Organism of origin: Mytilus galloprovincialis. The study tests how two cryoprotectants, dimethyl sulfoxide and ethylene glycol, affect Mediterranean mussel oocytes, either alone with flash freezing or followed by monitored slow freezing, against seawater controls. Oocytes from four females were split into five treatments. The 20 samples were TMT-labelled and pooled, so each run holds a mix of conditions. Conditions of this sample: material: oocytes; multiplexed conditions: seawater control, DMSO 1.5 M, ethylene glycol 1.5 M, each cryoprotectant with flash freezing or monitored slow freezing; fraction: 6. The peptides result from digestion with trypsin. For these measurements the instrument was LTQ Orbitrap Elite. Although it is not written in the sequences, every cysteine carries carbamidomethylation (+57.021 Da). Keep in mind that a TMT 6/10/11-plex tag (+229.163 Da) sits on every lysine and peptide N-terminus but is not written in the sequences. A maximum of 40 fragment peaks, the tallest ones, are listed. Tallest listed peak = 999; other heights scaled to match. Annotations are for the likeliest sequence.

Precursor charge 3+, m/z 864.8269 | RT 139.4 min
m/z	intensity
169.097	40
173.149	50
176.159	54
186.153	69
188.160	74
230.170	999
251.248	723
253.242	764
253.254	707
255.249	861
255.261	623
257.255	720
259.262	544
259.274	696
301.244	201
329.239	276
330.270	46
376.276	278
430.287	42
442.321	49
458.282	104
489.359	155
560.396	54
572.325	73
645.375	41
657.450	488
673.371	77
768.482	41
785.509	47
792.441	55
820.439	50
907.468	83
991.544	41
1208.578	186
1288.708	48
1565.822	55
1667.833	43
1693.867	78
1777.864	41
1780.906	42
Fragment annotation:
  230.170 whole tag
  301.244 a1
  329.239 b1
  376.276 y1
  430.287 a2
  458.282 b2
  489.359 y2
  560.396 y3
  572.325 b4
  645.375 a5
  657.450 y4
  673.371 b5
  768.482 y5-NH3
  785.509 y5
  792.441 a6
  820.439 b6
  907.468 b7
  1208.578 b9
  1565.822 b10
ID: VEGGTFSWDKELQPALK (confidence 0.99)
Modified residues: only the fixed ones | Theoretical neutral mass: 2591.4568 Da | Bonds covered: 13 of 16 | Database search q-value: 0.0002 | Organism: Mytilus galloprovincialis